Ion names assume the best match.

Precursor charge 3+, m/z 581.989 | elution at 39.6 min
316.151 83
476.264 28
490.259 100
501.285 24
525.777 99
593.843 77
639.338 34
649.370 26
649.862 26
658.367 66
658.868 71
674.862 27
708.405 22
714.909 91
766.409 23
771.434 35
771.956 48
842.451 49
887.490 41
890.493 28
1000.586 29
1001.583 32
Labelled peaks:
y7: 887.490
y8: 1000.586
y10 2+: 593.843
y11 2+: 658.367
y12 2+: 714.909
b3: 316.151
y11-H2O 2+: 649.370
y11-NH3 2+: 649.862
y11 2+ 13C: 658.868
y8 13C: 1001.583
Proposed sequence: SDLLESVLNLEDKLR 0.90
Chemical formula: C75H130N20O27 | Monoisotopic mass: 1742.9414 Da | Neutral mass: 1742.945 Da

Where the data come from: Sample species: Myxococcus xanthus. Cells with biotin 100 µM and cephalexin 35 µg/ml for 4 h; RIPA lysis, streptavidin bead enrichment, on-bead trypsin digest, C18 desalting; nanoLC C18 40 min gradient, Orbitrap Exploris 480, data-dependent acquisition. The sample: material: cells; treatment: biotin 100 µM and cephalexin 35 µg/ml; time: 4 h; medium: 1% CTT liquid medium; extract: streptavidin enrichment of biotinylated proteins, on-bead tryptic digest. Digestion enzyme: trypsin. Acquisition details: instrument Orbitrap Exploris 480, fragmentation HCD.